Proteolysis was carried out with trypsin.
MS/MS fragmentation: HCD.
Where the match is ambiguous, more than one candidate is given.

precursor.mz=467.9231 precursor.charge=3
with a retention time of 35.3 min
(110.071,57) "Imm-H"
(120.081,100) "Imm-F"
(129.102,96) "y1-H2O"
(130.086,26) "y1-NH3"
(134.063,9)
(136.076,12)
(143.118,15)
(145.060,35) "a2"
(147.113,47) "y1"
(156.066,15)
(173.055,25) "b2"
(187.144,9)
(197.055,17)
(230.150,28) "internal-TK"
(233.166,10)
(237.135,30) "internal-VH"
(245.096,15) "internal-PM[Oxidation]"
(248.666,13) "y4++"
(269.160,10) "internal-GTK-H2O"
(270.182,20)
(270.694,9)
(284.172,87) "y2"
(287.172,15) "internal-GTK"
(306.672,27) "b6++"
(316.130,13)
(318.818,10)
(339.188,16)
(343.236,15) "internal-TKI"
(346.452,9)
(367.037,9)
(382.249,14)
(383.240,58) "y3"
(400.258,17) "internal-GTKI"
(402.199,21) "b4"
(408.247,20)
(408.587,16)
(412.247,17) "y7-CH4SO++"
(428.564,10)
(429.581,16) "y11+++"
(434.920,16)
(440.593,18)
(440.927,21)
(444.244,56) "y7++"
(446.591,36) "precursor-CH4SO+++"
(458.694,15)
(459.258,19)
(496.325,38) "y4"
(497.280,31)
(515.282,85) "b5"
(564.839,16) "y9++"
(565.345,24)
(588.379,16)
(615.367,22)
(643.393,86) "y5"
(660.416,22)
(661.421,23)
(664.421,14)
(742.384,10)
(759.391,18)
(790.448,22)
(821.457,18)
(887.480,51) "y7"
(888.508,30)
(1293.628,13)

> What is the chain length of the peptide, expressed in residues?
Length: 12 residues.

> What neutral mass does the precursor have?
From (m/z − 1.00728) × 3 we get 1400.747 Da.

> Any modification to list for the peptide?
Yes, the peptide has oxidation on M7.

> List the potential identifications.
DGTKIPM[Oxidation]FIVHK (confidence 99%)